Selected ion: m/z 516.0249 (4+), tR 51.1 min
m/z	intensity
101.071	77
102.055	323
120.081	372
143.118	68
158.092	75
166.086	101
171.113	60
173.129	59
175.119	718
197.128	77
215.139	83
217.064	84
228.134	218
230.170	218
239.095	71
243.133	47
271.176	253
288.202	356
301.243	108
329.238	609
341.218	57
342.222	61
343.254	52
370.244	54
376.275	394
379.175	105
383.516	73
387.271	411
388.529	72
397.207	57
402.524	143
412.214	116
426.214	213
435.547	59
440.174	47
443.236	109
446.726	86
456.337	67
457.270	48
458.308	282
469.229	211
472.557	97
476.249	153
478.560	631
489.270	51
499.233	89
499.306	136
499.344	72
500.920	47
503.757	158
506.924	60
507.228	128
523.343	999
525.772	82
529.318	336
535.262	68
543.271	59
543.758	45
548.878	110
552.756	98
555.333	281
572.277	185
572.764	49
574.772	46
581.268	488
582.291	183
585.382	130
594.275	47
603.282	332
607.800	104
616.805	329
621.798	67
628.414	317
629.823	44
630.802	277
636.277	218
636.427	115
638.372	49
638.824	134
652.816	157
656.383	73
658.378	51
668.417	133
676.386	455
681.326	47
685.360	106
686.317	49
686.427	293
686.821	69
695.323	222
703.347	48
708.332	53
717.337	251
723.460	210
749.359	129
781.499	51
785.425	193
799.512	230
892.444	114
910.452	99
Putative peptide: [+229.1629]-VPETELPDGVEIGAVLR, carrying a calcium ion in place of two protons (+37.947 Da) at an undetermined site, 90%
Protein's organism: Oceanidesulfovibrio marinus
Annotation: 175.119 [y_1]; 329.238 [b_1]; 387.271 [y_3]; 288.202 [y_2]; 102.055 [imm E]; 628.414 [y_6]; 458.308 [y_4]; 555.333 [b_3]; 271.176 [y_2-NH3]; 228.134 [internal GAV]; 230.170 [whole tag]; 785.425 [b_5]; 582.291 [y_11++]; 638.824 [y_12++]; 301.243 [a_1]; 158.092 [y_1-NH3]; 656.383 [b_4]; 341.218 [internal IGAV]; 370.244 [y_3-NH3]; 638.372 [b_4-H2O]; 703.347 [y_13++]; 457.270 [y_9++]; 629.823 [y_12-H2O++]

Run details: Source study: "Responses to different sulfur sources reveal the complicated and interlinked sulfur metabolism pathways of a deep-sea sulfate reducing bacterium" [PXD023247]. Species: Oceanidesulfovibrio marinus. Recorded for this sample: run type: fraction series; strain: CS1; material: cells. Digestion enzyme: trypsin. Peptides were fragmented with HCD and the spectra were recorded on Q Exactive Plus.